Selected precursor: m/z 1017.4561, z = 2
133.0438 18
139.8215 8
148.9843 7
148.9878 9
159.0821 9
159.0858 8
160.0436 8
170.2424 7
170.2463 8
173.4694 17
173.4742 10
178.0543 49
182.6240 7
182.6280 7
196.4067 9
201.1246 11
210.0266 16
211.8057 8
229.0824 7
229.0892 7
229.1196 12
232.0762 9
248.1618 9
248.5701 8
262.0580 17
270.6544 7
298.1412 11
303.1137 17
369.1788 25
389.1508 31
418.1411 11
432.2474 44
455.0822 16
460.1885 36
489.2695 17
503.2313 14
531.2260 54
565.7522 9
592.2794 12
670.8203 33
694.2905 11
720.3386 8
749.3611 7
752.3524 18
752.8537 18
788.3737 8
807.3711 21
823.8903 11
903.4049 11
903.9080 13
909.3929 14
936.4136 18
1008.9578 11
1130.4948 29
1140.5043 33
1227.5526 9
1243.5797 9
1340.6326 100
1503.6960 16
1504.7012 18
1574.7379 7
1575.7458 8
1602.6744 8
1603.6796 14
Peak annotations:
248.16	y2+ +TK
432.25	y4+ +PS
592.28	y5+ +C[+57.0215]
720.34	y7+ +GA
807.37	y8+ +S
936.41	y9+ +E
1130.49	y10+ +H[+57.0215]
565.75	y10++
1243.58	y11+ +L
1340.63	y12+ +P
670.82	y12++
1503.70	y13+ +Y
752.35	y13++
1574.74	y14+ +A
903.40	y16++ +C[+57.0215]A
229.12	b2+ +DL
389.15	b3+ +C[+57.0215]
460.19	b4+ +A
531.23	b5+ +A
694.29	b6+ +Y
1227.55	b10+
1602.67	b14+
201.12	a2+
503.23	a5+
1008.96	prec-NH3++
232.08	int(C[+57.0215]A)
303.11	int(C[+57.0215]AA)
133.04	Imm-C(cam)
752.85	y13++ isotope
903.91	y16++ isotope
1504.70	y13+ isotope
1575.75	y14+ isotope
1603.68	b14+ isotope
Best hit: DLC[+57.0215]AAYPLH[+57.0215]ESGAC[+57.0215]PSTK (75%) / something else (25%)
Precursor neutral mass: 2032.898 Da

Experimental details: Source organism: Candidatus Kuenenia stuttgartensis. Sample conditions: run type: fraction series; strain: CSTR1; material: cell extract; extract: size exclusion fraction F17 (0.5 mL); fraction: F17. Digestion was done with trypsin. The mass spectrometer used was Orbitrap Fusion, with HCD as the fragmentation method.